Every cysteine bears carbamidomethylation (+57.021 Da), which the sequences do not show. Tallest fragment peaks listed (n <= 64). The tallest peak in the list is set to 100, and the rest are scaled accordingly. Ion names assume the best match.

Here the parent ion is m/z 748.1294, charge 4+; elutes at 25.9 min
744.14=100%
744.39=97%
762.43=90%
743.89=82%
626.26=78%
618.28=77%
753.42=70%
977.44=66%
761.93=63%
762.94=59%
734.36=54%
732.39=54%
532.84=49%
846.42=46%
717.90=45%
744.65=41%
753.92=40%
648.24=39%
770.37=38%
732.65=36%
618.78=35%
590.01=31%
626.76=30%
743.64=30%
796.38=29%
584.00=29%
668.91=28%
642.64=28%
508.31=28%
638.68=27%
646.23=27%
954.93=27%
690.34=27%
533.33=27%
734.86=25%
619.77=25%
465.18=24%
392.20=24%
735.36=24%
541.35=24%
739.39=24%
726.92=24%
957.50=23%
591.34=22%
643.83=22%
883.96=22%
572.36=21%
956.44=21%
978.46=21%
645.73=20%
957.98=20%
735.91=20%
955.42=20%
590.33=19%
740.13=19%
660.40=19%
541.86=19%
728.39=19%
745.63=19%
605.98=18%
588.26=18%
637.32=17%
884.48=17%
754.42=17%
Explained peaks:
690.34 y5
846.42 y7 +GV
977.44 y8 +M
541.35 b11(2+)
668.91 b14(2+) +PSA
761.93 b16(2+) +DA
883.96 b18(2+) +PM[Oxidation]
957.50 b19(2+) +F
590.01 b12(2+) or b18(3+)
743.89 parent-18(4+)
978.46 y8 13C
Possible peptides:
* QGGAKRVIISAPSADAPM[Oxidation]FVMGVNHEKY - fairly high
Mods: oxidation on M18
Elemental formula: C131H209N37O39S2
Calculated monoisotopic mass: 2988.4950 Da
Intensity explained: 19%
Backbone bonds with an ion: 8 of 27
From protein: Glyceraldehyde-3-phosphate dehydrogenase (GAPDH, P04406)

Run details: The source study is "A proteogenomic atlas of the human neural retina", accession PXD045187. Sample source (organism): Homo sapiens. Proteogenomic atlas of the healthy human neural retina, combining long-read RNA sequencing, whole-genome sequencing and shotgun proteomics to find novel transcript and protein isoforms. Neural retina from three donors without visual impairment was digested with several proteases to maximise coverage and searched against a custom database of predicted novel open reading frames. Experimental condition: material: neural retina; clinical group: healthy (no visual impairment). Digestion protease: chymotrypsin. Instrument = timsTOF Pro 2. Fragments were measured at unit resolution, so match them within 0.5 m/z.